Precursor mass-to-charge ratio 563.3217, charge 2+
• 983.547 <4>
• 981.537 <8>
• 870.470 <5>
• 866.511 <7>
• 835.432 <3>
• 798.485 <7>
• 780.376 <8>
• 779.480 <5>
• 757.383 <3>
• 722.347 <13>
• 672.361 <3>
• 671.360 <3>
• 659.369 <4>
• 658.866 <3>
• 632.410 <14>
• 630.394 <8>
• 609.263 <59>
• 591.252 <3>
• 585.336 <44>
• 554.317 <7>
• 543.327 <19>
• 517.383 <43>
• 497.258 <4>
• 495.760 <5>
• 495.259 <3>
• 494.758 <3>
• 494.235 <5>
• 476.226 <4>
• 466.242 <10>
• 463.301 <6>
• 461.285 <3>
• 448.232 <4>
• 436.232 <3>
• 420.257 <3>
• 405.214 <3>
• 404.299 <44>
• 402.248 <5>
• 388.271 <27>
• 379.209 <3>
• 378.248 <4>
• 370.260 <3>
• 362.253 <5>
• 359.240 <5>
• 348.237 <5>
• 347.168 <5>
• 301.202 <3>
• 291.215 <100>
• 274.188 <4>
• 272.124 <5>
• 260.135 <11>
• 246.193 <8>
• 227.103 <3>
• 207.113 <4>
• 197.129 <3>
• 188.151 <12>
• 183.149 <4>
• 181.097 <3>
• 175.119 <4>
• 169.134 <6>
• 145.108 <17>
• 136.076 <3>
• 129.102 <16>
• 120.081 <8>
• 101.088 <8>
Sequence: [iTRAQ4plex]-DSFDIIK[iTRAQ4plex]
How sure: confident, 99%
Calculated monoisotopic mass: 1124.6321 Da
Share of listed intensity explained: 55%
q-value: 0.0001
From protein: Fibulin-1 (FBLN1, P23142)
Position in protein: 643-649
Precursor neutral mass: 1124.629 Da
Peak annotations:
ion	m/z
y1	291.215
y2	404.299
y3	517.383
y4	632.410
y5	779.480
y6	866.511
b1	260.135
b2	347.168
b3	494.235
b4	609.263
b5	722.347
b6	835.432
y1-NH3	274.188
b3-H2O	476.226
b4-H2O	591.252
a3	466.242
parent-H2O++	554.317
immonium F	120.081
tag ion	145.108

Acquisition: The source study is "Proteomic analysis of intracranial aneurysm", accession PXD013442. The analysed material came from Homo sapiens. Recorded for this sample: material: brain vessel tissue; groups in itraq mix: control and three intracranial aneurysm subgroups (pooled). Peptides were produced with trypsin as the protease. The measurements used LTQ Orbitrap as the mass spectrometer and HCD for fragmentation.